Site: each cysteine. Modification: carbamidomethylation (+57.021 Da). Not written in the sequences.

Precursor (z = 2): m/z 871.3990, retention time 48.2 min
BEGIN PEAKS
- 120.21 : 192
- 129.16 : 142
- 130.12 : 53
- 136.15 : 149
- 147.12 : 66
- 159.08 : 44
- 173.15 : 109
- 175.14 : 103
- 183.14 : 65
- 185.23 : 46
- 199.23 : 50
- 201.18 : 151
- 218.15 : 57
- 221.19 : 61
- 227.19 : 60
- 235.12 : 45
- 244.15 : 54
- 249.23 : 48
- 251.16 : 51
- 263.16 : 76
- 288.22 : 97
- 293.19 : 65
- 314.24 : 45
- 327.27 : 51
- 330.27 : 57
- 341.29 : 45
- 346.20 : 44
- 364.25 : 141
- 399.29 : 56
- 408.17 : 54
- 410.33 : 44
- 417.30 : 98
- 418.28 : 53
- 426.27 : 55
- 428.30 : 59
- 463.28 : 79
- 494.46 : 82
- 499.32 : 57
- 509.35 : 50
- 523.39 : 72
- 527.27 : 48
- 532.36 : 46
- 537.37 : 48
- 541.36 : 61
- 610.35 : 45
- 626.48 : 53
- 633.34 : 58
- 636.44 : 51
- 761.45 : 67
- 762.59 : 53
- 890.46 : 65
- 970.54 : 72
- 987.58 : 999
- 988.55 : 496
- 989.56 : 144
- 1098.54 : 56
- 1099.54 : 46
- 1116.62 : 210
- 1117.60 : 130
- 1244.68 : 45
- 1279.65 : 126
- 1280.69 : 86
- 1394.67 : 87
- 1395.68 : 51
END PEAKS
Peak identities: {"y1+ +R": 175.14, "y2+ +L": 288.22, "y3+ +E": 417.30, "y4+ +D": 532.36, "y5+ +T": 633.34, "y6+ +Q": 761.45, "y7+ +E": 890.46, "y8+ +P": 987.58, "y8++": 494.46, "y9+ +E": 1116.62, "y10+ +Y": 1279.65, "y11+ +D": 1394.67, "b2+ +VT": 201.18, "b4+ +FD": 463.28, "b5+ +Y": 626.48, "y3-H2O+": 399.29, "y8-NH3+": 970.54, "y9-H2O+": 1098.54, "b2-H2O+": 183.14, "b3-H2O+": 330.27, "a2+": 173.15, "imm F": 120.21, "imm Y": 136.15, "y8+ 13C": 988.55, "y9+ 13C": 1117.60, "y10+ 13C": 1280.69, "y11+ 13C": 1395.68}
Sequences that fit:
1) VTFDYEPEQTDELR: near certain, 99%
Modified residues: none | Chemical formula: C76H112N18O29 | Theoretical neutral mass: 1740.7843 Da | Precursor mass error: -0.5 ppm | Share of listed intensity explained: 63% | Backbone bonds with an ion: 12 of 13 | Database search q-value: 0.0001 | Taxon: Exaiptasia diaphana | Order taken from the database: V1-T2

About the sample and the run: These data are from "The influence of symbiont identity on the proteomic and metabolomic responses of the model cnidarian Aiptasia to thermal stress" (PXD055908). The sample analysed here came from Exaiptasia diaphana. Experimental condition: material: host tissue fraction (symbionts removed). Protease: trypsin. Run on Orbitrap Fusion Lumos, fragmented with HCD. The fragment scans are low resolution (about ±0.5 m/z).